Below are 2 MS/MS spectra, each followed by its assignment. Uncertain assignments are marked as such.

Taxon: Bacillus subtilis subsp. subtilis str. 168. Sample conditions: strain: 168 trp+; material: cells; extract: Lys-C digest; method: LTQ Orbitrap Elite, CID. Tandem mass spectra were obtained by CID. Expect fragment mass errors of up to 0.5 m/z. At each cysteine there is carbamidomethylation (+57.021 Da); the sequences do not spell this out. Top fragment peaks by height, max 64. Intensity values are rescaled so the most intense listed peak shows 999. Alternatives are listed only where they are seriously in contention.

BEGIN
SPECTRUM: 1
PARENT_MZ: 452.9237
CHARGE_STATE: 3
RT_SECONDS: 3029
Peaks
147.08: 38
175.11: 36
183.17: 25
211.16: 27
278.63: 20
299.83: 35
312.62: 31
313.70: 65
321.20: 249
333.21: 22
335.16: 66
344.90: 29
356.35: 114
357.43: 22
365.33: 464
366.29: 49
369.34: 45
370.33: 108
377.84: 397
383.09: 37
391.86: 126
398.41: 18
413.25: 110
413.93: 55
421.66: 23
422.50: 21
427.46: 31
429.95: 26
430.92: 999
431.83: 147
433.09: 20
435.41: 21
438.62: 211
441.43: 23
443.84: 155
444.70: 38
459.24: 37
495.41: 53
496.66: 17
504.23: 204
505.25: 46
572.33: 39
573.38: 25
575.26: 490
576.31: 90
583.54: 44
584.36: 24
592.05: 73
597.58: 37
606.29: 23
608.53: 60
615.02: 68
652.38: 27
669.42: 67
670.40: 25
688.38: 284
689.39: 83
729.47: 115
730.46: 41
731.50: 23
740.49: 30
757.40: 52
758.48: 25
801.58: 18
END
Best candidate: [Carbamyl]-MRKPIIAGNWK, probability 0.75
What each peak is:
175.11: b1
333.21: y2
391.86: b6^2
459.24: b3
504.23: y4
505.25: y4 M+1
575.26: y5
576.31: y5 M+1
669.42: b5
670.40: b5 M+1
688.38: y6
689.39: y6 M+1
801.58: y7

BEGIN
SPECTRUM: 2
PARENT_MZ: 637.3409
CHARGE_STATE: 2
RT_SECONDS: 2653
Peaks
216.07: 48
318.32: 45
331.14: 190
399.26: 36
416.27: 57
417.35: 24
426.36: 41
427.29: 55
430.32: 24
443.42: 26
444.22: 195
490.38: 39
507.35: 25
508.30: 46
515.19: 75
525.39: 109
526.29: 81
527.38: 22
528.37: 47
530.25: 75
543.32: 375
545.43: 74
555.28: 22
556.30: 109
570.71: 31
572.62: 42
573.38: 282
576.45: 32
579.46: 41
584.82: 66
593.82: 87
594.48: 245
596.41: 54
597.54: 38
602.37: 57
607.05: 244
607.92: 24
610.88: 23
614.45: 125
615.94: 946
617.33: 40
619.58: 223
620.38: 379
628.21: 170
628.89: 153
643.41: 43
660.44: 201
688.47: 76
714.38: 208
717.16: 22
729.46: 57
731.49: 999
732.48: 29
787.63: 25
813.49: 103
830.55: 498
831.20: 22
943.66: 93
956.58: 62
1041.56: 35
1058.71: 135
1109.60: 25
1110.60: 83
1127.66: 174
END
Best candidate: TNDLVADQVK[Carbamyl]K, probability 0.90
Elemental formula: C53H92N16O20; Monoisotopic mass: 1272.6674 Da; Mass error: -0.1 ppm; Protein match: Triosephosphate isomerase (tpiA, P27876); Order taken from the database: T1-N2
What each peak is:
216.07: b2
318.32: y2
331.14: b3
399.26: y3-18
416.27: a4
417.35: y3
426.36: b4-18
427.29: b4-17
444.22: b4
525.39: b5-18
528.37: y4-17
543.32: b5
545.43: y4
596.41: b6-18
614.45: b6
628.21: parent-18^2
643.41: y5-17
660.44: y5
714.38: y6-17
729.46: b7
731.49: y6
732.48: y6 M+1
813.49: y7-17
830.55: y7
943.66: y8
956.58: b9
1041.56: y9-17
1058.71: y9
1109.60: b10-18
1110.60: b10-17
1127.66: b10